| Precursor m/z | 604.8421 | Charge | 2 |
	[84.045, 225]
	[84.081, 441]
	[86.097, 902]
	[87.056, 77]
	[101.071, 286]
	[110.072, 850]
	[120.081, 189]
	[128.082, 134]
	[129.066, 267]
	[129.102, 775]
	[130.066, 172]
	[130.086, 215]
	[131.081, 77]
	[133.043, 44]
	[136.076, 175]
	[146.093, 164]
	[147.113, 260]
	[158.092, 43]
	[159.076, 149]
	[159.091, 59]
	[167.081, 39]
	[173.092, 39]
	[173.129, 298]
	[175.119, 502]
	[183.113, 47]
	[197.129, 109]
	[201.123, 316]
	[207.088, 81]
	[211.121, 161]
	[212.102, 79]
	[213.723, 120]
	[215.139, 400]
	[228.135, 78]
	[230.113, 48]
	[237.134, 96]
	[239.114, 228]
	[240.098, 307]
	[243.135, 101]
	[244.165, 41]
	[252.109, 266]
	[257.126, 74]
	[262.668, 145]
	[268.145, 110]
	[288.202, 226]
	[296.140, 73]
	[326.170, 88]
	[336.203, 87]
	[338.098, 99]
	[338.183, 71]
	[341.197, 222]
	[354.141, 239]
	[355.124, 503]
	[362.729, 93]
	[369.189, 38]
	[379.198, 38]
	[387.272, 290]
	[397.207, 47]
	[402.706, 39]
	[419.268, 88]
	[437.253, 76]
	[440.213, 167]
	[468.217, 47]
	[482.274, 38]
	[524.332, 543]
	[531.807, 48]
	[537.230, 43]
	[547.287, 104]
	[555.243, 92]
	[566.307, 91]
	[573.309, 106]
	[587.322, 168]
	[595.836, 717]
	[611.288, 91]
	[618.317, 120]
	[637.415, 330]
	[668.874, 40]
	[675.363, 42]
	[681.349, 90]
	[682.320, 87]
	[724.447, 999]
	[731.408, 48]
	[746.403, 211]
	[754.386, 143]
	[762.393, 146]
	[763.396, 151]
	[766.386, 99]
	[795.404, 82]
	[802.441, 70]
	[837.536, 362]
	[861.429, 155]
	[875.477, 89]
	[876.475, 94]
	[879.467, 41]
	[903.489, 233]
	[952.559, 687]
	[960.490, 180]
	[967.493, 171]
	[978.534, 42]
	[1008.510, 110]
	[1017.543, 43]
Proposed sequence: QQDISLHVLR
P(correct): 0.99
Modified residues: none
Share of listed intensity explained: 52%
Backbone bonds with an ion: 8 of 9
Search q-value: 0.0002
Species: Dreissena polymorpha
Annotation: y1 175.119, y2 288.202, y3 387.272, y4 524.332, y5 637.415, y6 724.447, y6^2 362.729, y7 837.536, y7^2 419.268, y8 952.559, b2 257.126, y1-NH3 158.092, y9-H2O^2 531.807, b2-H2O 239.114, b2-NH3 240.098, b3-H2O 354.141, b3-NH3 355.124, b5-NH3 555.243, b7-H2O^2 402.706, b9-NH3 1017.543, a1 101.071, p-H2O^2 595.836, int. IS-CO 173.129, int. IS-H2O 183.113, int. IS 201.123, int. HV 237.134, int. SLH 338.183, int. SLHV 437.253, Imm-Q-NH3 84.045, Imm-L/I 86.097, Imm-H 110.072

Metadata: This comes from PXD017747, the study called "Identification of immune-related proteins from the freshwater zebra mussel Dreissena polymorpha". organism=Dreissena polymorpha. Protein cleavage by trypsin. Note that the instrument was Q Exactive HF.